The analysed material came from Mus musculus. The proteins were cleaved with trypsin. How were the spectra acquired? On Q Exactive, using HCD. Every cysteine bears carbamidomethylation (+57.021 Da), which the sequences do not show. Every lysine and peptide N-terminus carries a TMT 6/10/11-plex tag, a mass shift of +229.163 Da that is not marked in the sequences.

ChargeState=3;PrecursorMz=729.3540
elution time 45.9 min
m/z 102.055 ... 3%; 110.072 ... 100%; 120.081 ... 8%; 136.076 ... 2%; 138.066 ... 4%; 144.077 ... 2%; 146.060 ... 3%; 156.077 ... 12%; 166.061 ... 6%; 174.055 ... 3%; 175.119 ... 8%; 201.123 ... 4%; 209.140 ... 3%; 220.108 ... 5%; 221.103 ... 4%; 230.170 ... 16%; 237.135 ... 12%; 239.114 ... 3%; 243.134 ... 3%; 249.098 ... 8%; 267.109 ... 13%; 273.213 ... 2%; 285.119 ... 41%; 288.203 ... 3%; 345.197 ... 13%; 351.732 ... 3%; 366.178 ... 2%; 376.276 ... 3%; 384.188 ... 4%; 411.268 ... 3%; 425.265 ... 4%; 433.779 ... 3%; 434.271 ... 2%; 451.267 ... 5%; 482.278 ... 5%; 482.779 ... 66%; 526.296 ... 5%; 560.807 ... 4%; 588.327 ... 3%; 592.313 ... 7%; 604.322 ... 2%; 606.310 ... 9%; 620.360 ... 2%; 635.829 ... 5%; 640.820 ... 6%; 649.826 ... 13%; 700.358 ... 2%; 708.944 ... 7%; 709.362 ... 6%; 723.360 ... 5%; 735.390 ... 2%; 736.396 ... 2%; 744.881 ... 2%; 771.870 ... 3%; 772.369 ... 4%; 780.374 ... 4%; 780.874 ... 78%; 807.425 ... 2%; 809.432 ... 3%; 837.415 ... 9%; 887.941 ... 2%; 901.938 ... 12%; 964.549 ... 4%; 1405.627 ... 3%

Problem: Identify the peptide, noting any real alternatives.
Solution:
* DKFDSCSFDLEVHE (confident)

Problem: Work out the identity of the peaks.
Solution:
110.07 → H immonium
780.87 → b9^2
482.78 → b4^2
285.12 → y2
230.17 → intact tag
267.11 → y2-18
649.83 → b7^2
345.20 → b1
901.94 → b11^2
237.14 → internal VH
837.42 → b10^2
606.31 → b6^2
120.08 → F immonium
640.82 → b7-18^2
723.36 → b8^2
526.30 → b5^2
964.55 → b4
425.27 → b3^2
772.37 → b9-18^2+i
384.19 → y3
351.73 → b2^2
209.14 → internal VH-28
771.87 → b9-18^2
243.13 → internal LE
102.06 → E immonium
620.36 → internal KFD
366.18 → y3-18

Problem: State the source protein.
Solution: Myosin-binding protein C, slow-type (Mybpc1, A0A571BEN1), residues 135 to 148.

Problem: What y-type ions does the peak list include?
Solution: y2 and y3.

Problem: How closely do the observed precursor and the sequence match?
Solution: Theoretical m/z = 729.3541, thus error = -0.1 ppm.